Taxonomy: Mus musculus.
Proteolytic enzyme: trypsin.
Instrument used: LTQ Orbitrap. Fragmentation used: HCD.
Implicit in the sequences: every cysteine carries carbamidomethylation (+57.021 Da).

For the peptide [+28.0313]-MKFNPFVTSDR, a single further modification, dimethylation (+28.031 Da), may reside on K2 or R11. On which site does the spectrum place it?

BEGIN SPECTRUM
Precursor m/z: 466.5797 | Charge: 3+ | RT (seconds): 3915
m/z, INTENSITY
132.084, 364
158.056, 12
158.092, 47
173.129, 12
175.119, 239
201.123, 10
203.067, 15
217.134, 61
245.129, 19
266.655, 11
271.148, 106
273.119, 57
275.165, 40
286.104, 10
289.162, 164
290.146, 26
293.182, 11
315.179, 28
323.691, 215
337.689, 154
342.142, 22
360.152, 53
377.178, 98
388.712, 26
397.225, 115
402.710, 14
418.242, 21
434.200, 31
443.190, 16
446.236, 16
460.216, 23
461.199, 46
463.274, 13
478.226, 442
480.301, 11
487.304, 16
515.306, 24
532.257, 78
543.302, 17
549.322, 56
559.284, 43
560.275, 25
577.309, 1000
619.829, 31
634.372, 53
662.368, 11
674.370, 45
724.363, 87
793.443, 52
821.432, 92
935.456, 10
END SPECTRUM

It is on K2, making the peptide [+28.0313]-MK[+28.0313]FNPFVTSDR. Evidence: y1+ at 175.119, b4++ at 289.162 and y4+ at 478.226. Fits K2. Does not fit R11.

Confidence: 0.90
Matched peaks: a1+ 132.084, y1-NH3+ 158.092, int VT-CO 173.129, y1+ 175.119, int VT 201.123, int SD 203.067, int PF-CO 217.134, int PF 245.129, y2-NH3+ 273.119, b4++ 289.162, y2+ 290.146, b5++ 337.689, y3-NH3+ 360.152, y3+ 377.178, b6-NH3++ 402.710, int K[+28.0313]FN 418.242, y4-H2O+ 460.216, y4-NH3+ 461.199, b3+ 463.274, y4+ 478.226, y5-H2O+ 559.284, y10++ 619.829, b5+ 674.370, y6+ 724.363, a6+ 793.443, b6+ 821.432, y8+ 935.456